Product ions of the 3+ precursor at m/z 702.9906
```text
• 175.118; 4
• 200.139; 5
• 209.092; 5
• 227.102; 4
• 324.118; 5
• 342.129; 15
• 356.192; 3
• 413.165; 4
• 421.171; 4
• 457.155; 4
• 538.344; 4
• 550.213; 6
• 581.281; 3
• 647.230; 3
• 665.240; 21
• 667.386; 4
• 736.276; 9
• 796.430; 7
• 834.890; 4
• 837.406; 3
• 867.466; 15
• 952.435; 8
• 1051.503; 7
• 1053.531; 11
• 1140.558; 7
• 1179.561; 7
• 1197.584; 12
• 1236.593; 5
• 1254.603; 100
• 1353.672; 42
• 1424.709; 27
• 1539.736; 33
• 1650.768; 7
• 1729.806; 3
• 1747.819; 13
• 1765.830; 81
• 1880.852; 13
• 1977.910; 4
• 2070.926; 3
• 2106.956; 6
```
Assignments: 175.118 (y(1) +R), 538.344 (y(4) +HLI), 667.386 (y(5) +E), 796.430 (y(6) +E), 867.466 (y(7) +A), 1053.531 (y(9) +GE), 1140.558 (y(10) +S), 1197.584 (y(11) +G), 1254.603 (y(12) +G), 1353.672 (y(13) +V), 1424.709 (y(14) +A), 1539.736 (y(15) +D), 834.890 (y(16)^2+ +E), 1765.830 (y(17) +P), 1880.852 (y(18) +D), 1977.910 (y(19) +P), 227.102 (b(2) +EP), 342.129 (b(3) +D), 1179.561 (y(11)-H2O), 1236.593 (y(12)-H2O), 1650.768 (y(16)-H2O), 1747.819 (y(17)-H2O), 209.092 (b(2)-H2O), 324.118 (b(3)-H2O), 421.171 (b(4)-H2O), 550.213 (b(5)-H2O), 665.240 (b(6)-H2O), 736.276 (b(7)-H2O), 2106.956 (parent), 413.165 (internal PEDA), 457.155 (internal DPED)
Interpretation: EPDPEDAVGGSGEAEEHLIR - almost certain, 99%
Modifications: none; Chemical formula: C87H135N25O36; Monoisotopic mass: 2105.9502 Da; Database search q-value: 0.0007; Source protein: Lymphocyte-specific protein 1 (Lsp1, P19973); Protein positions: 142-161; Observed mass: 2105.950 Da; Residues the ladder does not order: G12-E13, H17-I19

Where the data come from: The specimen is from Mus musculus. Experimental condition: material: CD4+ effector T cells; extract: Strep-Tactin affinity purification of PD-1 complexes. Protein cleavage by trypsin. The instrument was Orbitrap Fusion Lumos. Where isotope peaks gave a fragment's charge, it was converted to its singly charged m/z.